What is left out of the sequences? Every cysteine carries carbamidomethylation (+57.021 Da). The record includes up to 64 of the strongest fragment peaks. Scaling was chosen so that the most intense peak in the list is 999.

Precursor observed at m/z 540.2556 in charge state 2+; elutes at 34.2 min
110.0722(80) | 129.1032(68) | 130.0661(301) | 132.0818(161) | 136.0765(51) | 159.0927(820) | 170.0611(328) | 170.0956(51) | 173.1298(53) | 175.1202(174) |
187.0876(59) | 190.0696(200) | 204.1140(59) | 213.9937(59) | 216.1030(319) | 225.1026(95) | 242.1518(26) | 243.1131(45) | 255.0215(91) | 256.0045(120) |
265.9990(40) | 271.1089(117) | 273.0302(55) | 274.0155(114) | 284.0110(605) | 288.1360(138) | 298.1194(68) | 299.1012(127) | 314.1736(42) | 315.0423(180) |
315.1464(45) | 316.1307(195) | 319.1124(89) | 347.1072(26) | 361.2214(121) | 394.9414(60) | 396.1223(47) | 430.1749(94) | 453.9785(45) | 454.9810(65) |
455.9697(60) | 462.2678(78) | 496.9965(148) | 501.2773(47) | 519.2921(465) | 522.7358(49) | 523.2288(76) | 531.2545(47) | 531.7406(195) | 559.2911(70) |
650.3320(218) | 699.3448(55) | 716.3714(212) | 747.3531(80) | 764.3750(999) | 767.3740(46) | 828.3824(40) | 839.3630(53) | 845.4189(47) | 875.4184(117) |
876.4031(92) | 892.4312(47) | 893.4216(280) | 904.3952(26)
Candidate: WQ(+0.98)NMGTSVR (near certain)
PTMs: deamidation on Q2; Elemental formula: C45H70N14O15S; Mass error: +9.3 ppm; Protein: Protein PIMREG (PIMREG, Q9BSJ6); Position in protein: 5-13; Protein's organism: Homo sapiens; Observed mass: 1078.497 Da
Peak annotations:
110.0722(80) = ? | 129.1032(68) = ? | 130.0661(301) = ? | 132.0818(161) = ? | 136.0765(51) = ? | 159.0927(820) = W immonium | 170.0611(328) = ? | 170.0956(51) = ? | 173.1298(53) = ? | 175.1202(174) = y1 |
187.0876(59) = ? | 190.0696(200) = ? | 204.1140(59) = ? | 213.9937(59) = ? | 216.1030(319) = ? | 225.1026(95) = ? | 242.1518(26) = ? | 243.1131(45) = ? | 255.0215(91) = ? | 256.0045(120) = ? |
265.9990(40) = ? | 271.1089(117) = ? | 273.0302(55) = ? | 274.0155(114) = ? | 284.0110(605) = ? | 288.1360(138) = a2 | 298.1194(68) = b2-H2O | 299.1012(127) = b2-NH3 | 314.1736(42) = ? | 315.0423(180) = ? |
315.1464(45) = ? | 316.1307(195) = b2 | 319.1124(89) = ? | 347.1072(26) = ? | 361.2214(121) = y3 | 394.9414(60) = ? | 396.1223(47) = ? | 430.1749(94) = b3 | 453.9785(45) = ? | 454.9810(65) = ? |
455.9697(60) = ? | 462.2678(78) = y4 | 496.9965(148) = ? | 501.2773(47) = y5-H2O | 519.2921(465) = y5 | 522.7358(49) = ? | 523.2288(76) = ? | 531.2545(47) = ? | 531.7406(195) = precursor-NH3++ | 559.2911(70) = ? |
650.3320(218) = y6 | 699.3448(55) = ? | 716.3714(212) = ? | 747.3531(80) = y7-NH3 | 764.3750(999) = y7 | 767.3740(46) = ? | 828.3824(40) = ? | 839.3630(53) = ? | 845.4189(47) = ? | 875.4184(117) = ? |
876.4031(92) = ? | 892.4312(47) = ? | 893.4216(280) = y8 | 904.3952(26) = ?

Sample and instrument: The sample material stems from Homo sapiens. The peptides result from digestion with trypsin. Fragmentation was carried out by HCD.